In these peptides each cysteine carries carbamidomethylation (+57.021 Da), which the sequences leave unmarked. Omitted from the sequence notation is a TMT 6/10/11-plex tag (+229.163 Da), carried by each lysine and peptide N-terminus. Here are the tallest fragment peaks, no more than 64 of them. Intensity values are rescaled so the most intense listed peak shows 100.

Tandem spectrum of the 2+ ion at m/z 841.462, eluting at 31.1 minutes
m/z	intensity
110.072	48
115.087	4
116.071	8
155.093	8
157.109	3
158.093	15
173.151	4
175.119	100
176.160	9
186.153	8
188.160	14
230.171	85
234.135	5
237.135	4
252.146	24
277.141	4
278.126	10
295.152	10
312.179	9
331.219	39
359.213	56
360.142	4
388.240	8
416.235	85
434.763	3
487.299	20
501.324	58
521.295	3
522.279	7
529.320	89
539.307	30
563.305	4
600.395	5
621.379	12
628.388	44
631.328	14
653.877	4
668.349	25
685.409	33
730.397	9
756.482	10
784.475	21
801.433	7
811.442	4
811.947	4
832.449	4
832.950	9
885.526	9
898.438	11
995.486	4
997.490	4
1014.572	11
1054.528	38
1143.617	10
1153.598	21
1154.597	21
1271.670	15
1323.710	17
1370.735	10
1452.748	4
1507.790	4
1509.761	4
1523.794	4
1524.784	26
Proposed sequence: EGIVGVTEEQVHR
How sure: very strong
Modifications: only the fixed ones
Molecular formula: C69[13C]4H121N20[15N]O24
Matched intensity: 81%
Cleavages seen: 12 of 12
Residues whose order the peaks leave open: none
Peak identities:
110.072,imm. H
157.109,y1-H2O
158.093,y1-NH3
175.119,y1
230.171,tag ion
237.135,internal-VH
295.152,y2-NH3
312.179,y2
331.219,a1
359.213,b1
360.142,internal-TEE
388.240,a2
416.235,b2
501.324,a3
521.295,y4-H2O
522.279,y4-NH3
529.320,b3
539.307,y4
600.395,a4
628.388,b4
668.349,y5
685.409,b5
756.482,a6
784.475,b6
832.449,precursor-H2O^2
832.950,precursor-NH3^2
885.526,b7
898.438,y7
1014.572,b8
1054.528,y9
1143.617,b9
1153.598,y10
1154.597,y10+i
1271.670,b10
1323.710,y12
1370.735,b11
1507.790,b12

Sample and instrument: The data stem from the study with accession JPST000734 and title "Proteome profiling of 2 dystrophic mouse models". Origin (species): Mus musculus. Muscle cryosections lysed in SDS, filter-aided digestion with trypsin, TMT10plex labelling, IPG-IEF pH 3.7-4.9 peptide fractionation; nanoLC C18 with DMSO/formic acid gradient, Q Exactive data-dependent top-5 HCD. Recorded for this sample: strain: C57BL/6 background; material: tibialis anterior muscle; health: mixed: healthy and Duchenne muscular dystrophy models; time: 80 weeks of age; multiplexed genotypes: wild type, mdx, mdx52 (3 mice each); fraction: IEF fraction 61. Proteins were digested with trypsin. Data were collected with HCD fragmentation on Q Exactive.